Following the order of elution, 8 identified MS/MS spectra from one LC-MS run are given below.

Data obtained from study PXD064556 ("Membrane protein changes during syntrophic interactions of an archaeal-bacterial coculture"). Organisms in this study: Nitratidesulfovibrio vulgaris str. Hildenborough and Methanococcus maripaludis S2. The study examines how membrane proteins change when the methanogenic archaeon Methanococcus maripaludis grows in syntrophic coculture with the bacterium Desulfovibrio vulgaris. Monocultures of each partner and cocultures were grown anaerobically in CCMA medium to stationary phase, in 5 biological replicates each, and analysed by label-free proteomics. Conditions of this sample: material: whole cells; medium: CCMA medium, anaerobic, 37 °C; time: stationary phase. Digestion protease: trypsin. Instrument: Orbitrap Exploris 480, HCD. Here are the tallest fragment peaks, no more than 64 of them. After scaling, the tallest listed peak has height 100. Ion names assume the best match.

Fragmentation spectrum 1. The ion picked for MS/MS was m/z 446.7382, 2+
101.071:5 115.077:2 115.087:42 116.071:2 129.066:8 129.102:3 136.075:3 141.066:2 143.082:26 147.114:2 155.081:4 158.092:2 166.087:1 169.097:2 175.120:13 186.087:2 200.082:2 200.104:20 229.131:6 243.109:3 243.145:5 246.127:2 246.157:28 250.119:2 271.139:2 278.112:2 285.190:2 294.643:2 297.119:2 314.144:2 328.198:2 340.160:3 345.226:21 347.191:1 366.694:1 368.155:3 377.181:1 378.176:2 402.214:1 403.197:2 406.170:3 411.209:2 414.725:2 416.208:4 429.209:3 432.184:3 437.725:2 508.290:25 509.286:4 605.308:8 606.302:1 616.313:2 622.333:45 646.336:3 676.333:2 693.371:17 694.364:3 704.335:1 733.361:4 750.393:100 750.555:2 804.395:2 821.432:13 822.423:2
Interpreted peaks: y7 750.393; y5 622.333; a2 115.087; y2 246.157; b2 143.082; y4 508.290; y3 345.226; b3 200.104; y6 693.371; y8 821.432; y1 175.120; y5-NH3 605.308; int AG 129.066; y2-NH3 229.131; a4 243.145; int AG-CO 101.071; y7-NH3 733.361; int GAN 243.109; b5-NH3 368.155; imm Y 136.075; b4 271.139; y1-NH3 158.092; int NY-CO 250.119; int AN 186.087; int NY 278.112; y3-NH3 328.198; y6 2+ 347.191; int NYV 377.181
First choice: AAGANYVAR
Probability: 99%
Calculated mass: 891.4563 Da | Error: +6.2 ppm | Species: Nitratidesulfovibrio vulgaris

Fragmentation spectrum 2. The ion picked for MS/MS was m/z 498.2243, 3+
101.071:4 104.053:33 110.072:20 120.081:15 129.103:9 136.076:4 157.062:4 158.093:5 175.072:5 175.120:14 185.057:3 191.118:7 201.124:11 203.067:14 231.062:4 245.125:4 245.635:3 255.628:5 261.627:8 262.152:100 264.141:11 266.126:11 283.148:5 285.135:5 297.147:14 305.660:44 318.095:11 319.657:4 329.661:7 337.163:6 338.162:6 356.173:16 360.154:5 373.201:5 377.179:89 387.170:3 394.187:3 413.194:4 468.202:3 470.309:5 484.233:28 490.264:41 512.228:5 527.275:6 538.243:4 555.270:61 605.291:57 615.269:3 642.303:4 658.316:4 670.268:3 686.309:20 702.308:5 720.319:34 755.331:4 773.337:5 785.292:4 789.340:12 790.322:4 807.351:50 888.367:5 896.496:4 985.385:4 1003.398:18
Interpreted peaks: y2 262.152; y3 377.179; b5 555.270; y5 605.291; y7 807.351; y4 490.264; y6 720.319; imm M 104.053; b4 484.233; b6 686.309; imm H 110.072; b9 1003.398; b3 356.173; imm F 120.081; int SD 203.067; y1 175.120; y7-H2O 789.340; int SDD 318.095; int HQ 266.126; a2 191.118; a5 527.275; int HQA 337.163; b3-H2O 338.162; y1-NH3 158.093; b8 888.367; int SD-CO 175.072; y6-H2O 702.308; y3-NH3 360.154; int FH 285.135; b7 773.337; b5-NH3 538.243; y7-NH3 790.322; int DD 231.062; b9-H2O 985.385; a6 658.316; b7-H2O 755.331; imm Q 101.071; y2-NH3 245.125; int FHQ 413.194; y4 2+ 245.635; int SD-H2O 185.057; int HQAM 468.202
First choice: AFHQAMSDDIDSR
Probability: 99%
Calculated mass: 1491.6412 Da | Error: +6.6 ppm | Species: Nitratidesulfovibrio vulgaris

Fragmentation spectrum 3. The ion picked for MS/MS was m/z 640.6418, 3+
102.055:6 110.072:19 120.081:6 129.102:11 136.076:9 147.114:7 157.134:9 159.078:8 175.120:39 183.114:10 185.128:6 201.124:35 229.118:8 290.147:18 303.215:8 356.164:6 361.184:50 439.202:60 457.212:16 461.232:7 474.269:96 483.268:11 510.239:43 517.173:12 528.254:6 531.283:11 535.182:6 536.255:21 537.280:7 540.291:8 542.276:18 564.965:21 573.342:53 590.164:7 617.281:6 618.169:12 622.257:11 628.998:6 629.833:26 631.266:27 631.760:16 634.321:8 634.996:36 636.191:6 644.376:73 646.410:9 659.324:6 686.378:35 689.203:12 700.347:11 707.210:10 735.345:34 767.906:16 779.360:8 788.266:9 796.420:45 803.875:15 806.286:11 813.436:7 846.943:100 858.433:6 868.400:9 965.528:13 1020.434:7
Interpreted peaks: y1 175.120; y12 2+ 735.345; y13 3+ 536.255; imm H 110.072; y13 2+ 803.875; a2 157.134; y14 2+ 868.400; y7 2+ 461.232; b2 185.128; imm E 102.055; imm F 120.081
First choice: ALEHGFTQDEFENARR
Probability: 90%
Calculated mass: 1918.8922 Da | Error: +5.9 ppm | Species: Nitratidesulfovibrio vulgaris

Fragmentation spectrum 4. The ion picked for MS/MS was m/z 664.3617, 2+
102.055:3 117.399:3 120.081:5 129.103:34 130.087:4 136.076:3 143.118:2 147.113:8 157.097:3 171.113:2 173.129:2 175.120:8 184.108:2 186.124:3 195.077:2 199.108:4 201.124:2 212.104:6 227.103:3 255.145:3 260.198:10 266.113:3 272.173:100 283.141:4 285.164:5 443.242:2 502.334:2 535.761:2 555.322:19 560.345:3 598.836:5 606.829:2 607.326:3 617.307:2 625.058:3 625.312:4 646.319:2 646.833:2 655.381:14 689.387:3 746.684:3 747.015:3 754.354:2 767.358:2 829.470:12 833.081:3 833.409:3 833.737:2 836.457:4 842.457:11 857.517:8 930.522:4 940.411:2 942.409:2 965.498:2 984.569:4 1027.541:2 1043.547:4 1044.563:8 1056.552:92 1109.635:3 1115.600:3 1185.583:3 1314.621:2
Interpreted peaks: y2 272.173; b10 1056.552; b8 842.457; y1 175.120; imm F 120.081; y9 1043.547; y2-NH3 255.145
First choice: GARPVFVDVDPR
Probability: 90%
Calculated mass: 1326.7044 Da | Error: +3.3 ppm | Species: Nitratidesulfovibrio vulgaris
Likely interfering peptide: GVPEGKENEASKIEGYEFEGKDLK (4+, m/z 664.08): y1 147.113; b2 157.097; y2 260.198; y5 560.345; y6 689.387; y7 836.457; y8 965.498; y10 1185.583; y11 1314.621

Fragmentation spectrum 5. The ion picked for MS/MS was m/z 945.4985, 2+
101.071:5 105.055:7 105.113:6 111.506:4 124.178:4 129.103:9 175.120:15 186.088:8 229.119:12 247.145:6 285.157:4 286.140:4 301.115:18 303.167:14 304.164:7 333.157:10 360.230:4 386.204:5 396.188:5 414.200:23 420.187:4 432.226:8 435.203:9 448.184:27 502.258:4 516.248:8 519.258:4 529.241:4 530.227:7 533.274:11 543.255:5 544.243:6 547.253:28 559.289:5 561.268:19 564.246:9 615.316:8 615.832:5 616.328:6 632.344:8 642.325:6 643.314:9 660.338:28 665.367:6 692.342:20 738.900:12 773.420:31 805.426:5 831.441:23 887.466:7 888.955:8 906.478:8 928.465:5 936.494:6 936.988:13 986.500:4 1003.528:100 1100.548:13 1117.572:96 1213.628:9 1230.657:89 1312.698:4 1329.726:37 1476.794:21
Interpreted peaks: y8 1003.528; y9 1117.572; y10 1230.657; y11 1329.726; b7 773.420; b6 660.338; int DGQF 448.184; y14 2+ 831.441; b4 414.200; y12 1476.794; y5 692.342; b5 561.268; int DGQ 301.115; y1 175.120; precursor-NH3 2+ 936.988; y9-NH3 1100.548; b2 229.119; y12 2+ 738.900; a5 533.274; int GQF 333.157; y10-NH3 1213.628; y4 564.246; y3 435.203; b6-NH3 643.314; int GQFV 432.226; a6 632.344; y15 2+ 888.955; y7 906.478; int GQ 186.088; y2 304.164; b8 887.466; y11 2+ 665.367; b5-NH3 544.243; precursor-H2O 2+ 936.494; int FV 247.145; b6-H2O 642.325; y10 2+ iso1 616.328; a4 386.204; b4-H2O 396.188; y9 2+ 559.289; y6 805.426; b5-H2O 543.255; imm Q 101.071; y10 2+ 615.832; y11-NH3 1312.698; b3 286.140; int FVI 360.230; y8-NH3 986.500
First choice: IDGQFVINPTIKEMER
Probability: 99%
Calculated mass: 1888.9717 Da | Error: +5.7 ppm | Species: Nitratidesulfovibrio vulgaris

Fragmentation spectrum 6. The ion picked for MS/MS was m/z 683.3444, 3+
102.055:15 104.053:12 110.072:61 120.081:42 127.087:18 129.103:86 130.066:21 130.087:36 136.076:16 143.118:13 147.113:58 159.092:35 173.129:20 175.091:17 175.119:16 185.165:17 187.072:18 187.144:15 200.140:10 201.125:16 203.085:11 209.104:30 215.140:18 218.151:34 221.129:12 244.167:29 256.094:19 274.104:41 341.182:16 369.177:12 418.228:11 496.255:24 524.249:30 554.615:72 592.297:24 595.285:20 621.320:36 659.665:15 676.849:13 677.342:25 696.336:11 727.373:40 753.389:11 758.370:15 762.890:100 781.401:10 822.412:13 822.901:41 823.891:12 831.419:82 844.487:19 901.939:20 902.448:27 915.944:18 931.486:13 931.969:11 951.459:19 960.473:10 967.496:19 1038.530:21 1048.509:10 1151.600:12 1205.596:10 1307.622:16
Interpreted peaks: y14 2+ 762.890; y1-H2O 129.103; y15 2+ 831.419; imm H 110.072; y1 147.113; imm F 120.081; b16 2+ 822.901; b3 274.104; y13 2+ 727.373; y17 3+ 621.320; y1-NH3 130.087; imm W 159.092; y2 218.151; b5 524.249; int HA 209.104; precursor-H2O 3+ 677.342; a5 496.255; y5 592.297; b6 595.285; b18 2+ 951.459; b3-H2O 256.094; b17 2+ 915.944; b2 187.072; y2-NH3 201.125; y18 3+ 659.665; y12 2+ 676.849; y17 2+ 931.486; y15-H2O 2+ 822.412; imm M 104.053; b4-H2O 369.177; b7 696.336; y2-H2O 200.140
First choice: ADSIHATFASALRDMGWAK
Probability: 99%
Calculated mass: 2046.9945 Da | Error: +8.2 ppm | Species: Nitratidesulfovibrio vulgaris

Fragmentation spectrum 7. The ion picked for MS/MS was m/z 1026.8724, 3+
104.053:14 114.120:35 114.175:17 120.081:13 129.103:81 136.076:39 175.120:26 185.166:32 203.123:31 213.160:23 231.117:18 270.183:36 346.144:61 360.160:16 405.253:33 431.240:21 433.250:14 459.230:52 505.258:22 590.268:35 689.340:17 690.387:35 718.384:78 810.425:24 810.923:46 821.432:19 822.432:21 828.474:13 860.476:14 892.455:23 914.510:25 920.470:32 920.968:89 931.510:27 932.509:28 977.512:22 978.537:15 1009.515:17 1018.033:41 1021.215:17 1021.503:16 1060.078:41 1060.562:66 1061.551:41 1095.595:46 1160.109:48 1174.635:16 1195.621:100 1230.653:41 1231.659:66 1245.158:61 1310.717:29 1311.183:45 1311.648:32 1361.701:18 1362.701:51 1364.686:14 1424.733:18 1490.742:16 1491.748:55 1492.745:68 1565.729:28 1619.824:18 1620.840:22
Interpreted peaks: y22 2+ 1195.621; y1-H2O 129.103; y6 718.384; y23 2+ 1245.158; b3 346.144; b4 459.230; y21 2+ 1160.109; y20 2+ 1095.595; y19 2+ 1060.078; imm Y 136.076; b5 590.268; a2 203.123; y17 2+ 914.510; y26 2+ 1424.733; b2 231.117; b6 689.340; int DLM 360.160; y18 2+ 978.537; imm M 104.053; y15 2+ 828.474
First choice: MVDLMVAEAYQGDVGKGIVRIDPLTMEK
Probability: 90%
Calculated mass: 3077.5600 Da | Error: +11.5 ppm | Species: Methanococcus maripaludis
Likely interfering peptide: VIGYKEMGLEAELIQMAR (2+, m/z 1026.05): y1 175.120; b2 213.160; b3 270.183; b4 433.250; y4 505.258; b6 690.387; b7 821.432; y8 931.510; y11 1230.653; y12 1361.701; y13 1490.742

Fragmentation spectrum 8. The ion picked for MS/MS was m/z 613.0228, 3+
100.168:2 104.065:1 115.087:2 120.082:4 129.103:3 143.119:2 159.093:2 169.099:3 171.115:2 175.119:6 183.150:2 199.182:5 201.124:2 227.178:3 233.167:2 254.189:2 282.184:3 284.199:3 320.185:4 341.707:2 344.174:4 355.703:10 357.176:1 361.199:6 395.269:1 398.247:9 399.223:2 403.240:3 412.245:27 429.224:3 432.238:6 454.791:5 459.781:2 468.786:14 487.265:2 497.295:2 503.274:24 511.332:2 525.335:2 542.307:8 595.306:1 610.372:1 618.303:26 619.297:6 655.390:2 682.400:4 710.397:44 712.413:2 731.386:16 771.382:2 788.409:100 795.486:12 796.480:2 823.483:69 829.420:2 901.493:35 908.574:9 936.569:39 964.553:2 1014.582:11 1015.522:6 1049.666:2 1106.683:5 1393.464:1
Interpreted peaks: y7 788.409; b8 823.483; b7 710.397; b9 936.569; y8 901.493; b8 2+ 412.245; y5 618.303; y4 503.274; y6 731.386; b9 2+ 468.786; a8 795.486; y9 1014.582; b7 2+ 355.703; a9 908.574; b5 542.307; y2 361.199; y3 432.238; y1 175.119; int IL-CO 199.182; b11 1106.683; y2-NH3 344.174; b6 2+ 320.185; a7 682.400; int PA 169.099; int LLG 284.199; int LPA 282.184; int IL 227.178; b8-H2O 2+ 403.240; b4 429.224; b10 2+ 525.335; b9-H2O 2+ 459.781; int LGLD 399.223; int LG-CO 143.119; imm W 159.093; int LG 171.115; y7-NH3 771.382; int LPAI 395.269; int GLDA 357.176
First choice: GRNTLPAILLGLDAAWR
Probability: 99%
Calculated mass: 1836.0370 Da | Error: +5.2 ppm | Species: Nitratidesulfovibrio vulgaris